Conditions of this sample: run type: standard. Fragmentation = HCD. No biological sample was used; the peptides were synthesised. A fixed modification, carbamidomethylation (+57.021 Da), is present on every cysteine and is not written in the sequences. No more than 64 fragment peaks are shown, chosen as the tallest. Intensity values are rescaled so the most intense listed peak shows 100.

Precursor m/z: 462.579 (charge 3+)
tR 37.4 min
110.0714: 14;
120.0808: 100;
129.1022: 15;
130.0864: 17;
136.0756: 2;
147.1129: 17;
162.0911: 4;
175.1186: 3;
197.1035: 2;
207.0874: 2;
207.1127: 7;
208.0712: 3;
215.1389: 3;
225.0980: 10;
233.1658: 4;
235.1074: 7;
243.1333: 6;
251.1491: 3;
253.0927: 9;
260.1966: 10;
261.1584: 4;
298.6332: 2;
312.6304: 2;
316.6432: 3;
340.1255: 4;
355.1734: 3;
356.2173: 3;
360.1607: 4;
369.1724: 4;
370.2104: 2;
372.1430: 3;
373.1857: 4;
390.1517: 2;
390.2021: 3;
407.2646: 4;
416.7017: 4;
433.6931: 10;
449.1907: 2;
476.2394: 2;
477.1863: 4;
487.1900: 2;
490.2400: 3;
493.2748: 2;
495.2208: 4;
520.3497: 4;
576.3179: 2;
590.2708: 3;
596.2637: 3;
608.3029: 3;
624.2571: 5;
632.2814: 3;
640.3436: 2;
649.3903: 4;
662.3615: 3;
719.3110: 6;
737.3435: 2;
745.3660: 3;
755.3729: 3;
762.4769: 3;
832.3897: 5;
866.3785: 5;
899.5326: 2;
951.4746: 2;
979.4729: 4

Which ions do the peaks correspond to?
147.1129 -> y1 +K, 260.1966 -> y2 +L, 407.2646 -> y3 +F, 520.3497 -> y4 +L, 649.3903 -> y5 +E, 762.4769 -> y6 +L, 899.5326 -> y7 +H, 576.3179 -> y9++ +HD, 235.1074 -> b2 +FS, 487.1900 -> b4 +HD, 624.2571 -> b5 +H, 312.6304 -> b5++, 737.3435 -> b6 +L, 369.1724 -> b6++, 866.3785 -> b7 +E, 433.6931 -> b7++, 979.4729 -> b8 +L, 490.2400 -> b8++, 129.1022 -> y1-H2O, 130.0864 -> y1-NH3, 207.1127 -> a2, 951.4746 -> a8, 197.1035 -> int. SH-CO, 207.0874 -> int. SH-H2O, 215.1389 -> int. LE-CO, 225.0980 -> int. SH, 233.1658 -> int. LF-CO, 243.1333 -> int. LE, 251.1491 -> int. HL, 253.0927 -> int. HD, 261.1584 -> int. LF, 340.1255 -> int. SHD, 356.2173 -> int. LEL, 390.1517 -> int. HDH, 390.2021 -> int. ELF, 477.1863 -> int. SHDH, 493.2748 -> int. HLEL, 495.2208 -> int. DHLE, 110.0714 -> immonium H, 120.0808 -> immonium F

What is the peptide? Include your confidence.
1. FSHDHLELFLK [0.99]

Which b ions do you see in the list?
b2, b4, b5, b6, b7 and b8.

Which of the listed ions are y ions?
y1, y2, y3, y4, y5, y6, y7 and y9.

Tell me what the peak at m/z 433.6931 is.
m/z 433.6931 = b7++; the first 7 residues (FSHDHLE), charge 2+.

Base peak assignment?
That's immonium F at m/z 120.0808, in other words the immonium ion of phenylalanine.